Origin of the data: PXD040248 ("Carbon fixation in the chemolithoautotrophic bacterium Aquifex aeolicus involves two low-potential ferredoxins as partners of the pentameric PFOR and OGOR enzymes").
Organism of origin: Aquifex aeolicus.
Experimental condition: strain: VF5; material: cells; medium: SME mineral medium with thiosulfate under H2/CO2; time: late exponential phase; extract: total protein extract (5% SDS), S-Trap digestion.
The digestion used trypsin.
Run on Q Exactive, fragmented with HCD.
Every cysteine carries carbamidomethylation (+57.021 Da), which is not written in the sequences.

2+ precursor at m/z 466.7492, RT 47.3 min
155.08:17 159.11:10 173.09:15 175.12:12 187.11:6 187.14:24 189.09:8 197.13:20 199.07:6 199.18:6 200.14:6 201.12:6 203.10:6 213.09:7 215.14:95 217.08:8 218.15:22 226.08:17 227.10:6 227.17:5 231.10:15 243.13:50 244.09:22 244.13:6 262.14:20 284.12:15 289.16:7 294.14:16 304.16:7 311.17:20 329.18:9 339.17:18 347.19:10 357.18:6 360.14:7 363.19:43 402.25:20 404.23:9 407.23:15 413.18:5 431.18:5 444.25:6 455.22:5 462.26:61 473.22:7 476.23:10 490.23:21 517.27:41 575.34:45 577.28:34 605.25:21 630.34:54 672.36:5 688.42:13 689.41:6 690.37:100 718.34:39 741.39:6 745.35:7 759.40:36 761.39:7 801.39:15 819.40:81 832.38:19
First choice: IELTEEAK [firm, 99%]
Mods: none; Elemental formula: C40H69N9O16; Calculated monoisotopic mass: 931.4862 Da; Matched intensity: 37%; Protein match: Chaperone protein ClpB (clpB, O67588); Residues: 921-928; Precursor neutral mass: 931.484 Da
Marked peaks: y2 = 218.15 | y3 = 347.19 | y4 = 476.23 | y5 = 577.28 | y6 = 690.37 | y7 = 819.40 | b2 = 243.13 | y2-H2O = 200.14 | y2-NH3 = 201.12 | y3-H2O = 329.18 | y6-H2O = 672.36 | y7-H2O = 801.39 | a2 = 215.14 | int. TEE = 360.14 | int. TEEA = 431.18 | int. ELTE = 473.22